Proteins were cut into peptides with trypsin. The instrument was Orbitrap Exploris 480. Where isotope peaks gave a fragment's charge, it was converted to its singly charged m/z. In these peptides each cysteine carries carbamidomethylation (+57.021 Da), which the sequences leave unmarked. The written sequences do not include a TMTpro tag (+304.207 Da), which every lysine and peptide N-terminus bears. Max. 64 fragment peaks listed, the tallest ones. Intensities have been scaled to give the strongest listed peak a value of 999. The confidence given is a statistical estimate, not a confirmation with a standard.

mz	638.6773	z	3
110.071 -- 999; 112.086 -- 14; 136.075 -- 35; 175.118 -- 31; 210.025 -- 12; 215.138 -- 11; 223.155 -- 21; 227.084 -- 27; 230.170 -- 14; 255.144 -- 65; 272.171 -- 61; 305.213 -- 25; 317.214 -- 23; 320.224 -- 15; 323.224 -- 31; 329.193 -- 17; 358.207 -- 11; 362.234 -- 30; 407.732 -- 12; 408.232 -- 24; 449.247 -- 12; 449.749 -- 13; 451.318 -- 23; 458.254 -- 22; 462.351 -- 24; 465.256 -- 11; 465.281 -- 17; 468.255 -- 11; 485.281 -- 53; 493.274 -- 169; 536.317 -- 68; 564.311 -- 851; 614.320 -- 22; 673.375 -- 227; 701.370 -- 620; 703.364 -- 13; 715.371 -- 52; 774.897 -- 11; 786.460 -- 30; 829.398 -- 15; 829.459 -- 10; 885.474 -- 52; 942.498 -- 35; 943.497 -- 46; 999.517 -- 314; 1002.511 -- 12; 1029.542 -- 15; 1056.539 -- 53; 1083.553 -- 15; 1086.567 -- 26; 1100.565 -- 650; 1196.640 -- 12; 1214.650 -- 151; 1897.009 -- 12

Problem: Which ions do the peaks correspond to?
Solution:
- y1 +R, 175.118
- y2 +P, 272.171
- y4 +NV, 485.281
- y5 +E, 614.320
- y6 +T, 715.371
- y8 +GL, 885.474
- y9 +G, 942.498
- y10 +G, 999.517
- y11 +T, 1100.565
- b1 +G, 362.234
- b2 +M, 493.274
- b3 +A, 564.311
- b4 +H, 701.370
- b5^2+ +I, 407.732
- b6^2+ +T, 458.254
- b8 +GG, 1029.542
- b9 +G, 1086.567
- y2-17, 255.144
- y4-17, 468.255
- b6-18^2+, 449.247
- a2, 465.281
- a3, 536.317
- a4, 673.375
- IT internal, 215.138
- imm. H, 110.071
- imm. R-17, 112.086
- intact tag, 305.213
- b6-18^2+ isotope, 449.749

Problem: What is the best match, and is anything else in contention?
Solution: GMAHITGGGLTENVPR
Match confidence: confident

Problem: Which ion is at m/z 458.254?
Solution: m/z 458.254 = b6^2+; the first 6 residues (GMAHIT), charge 2+.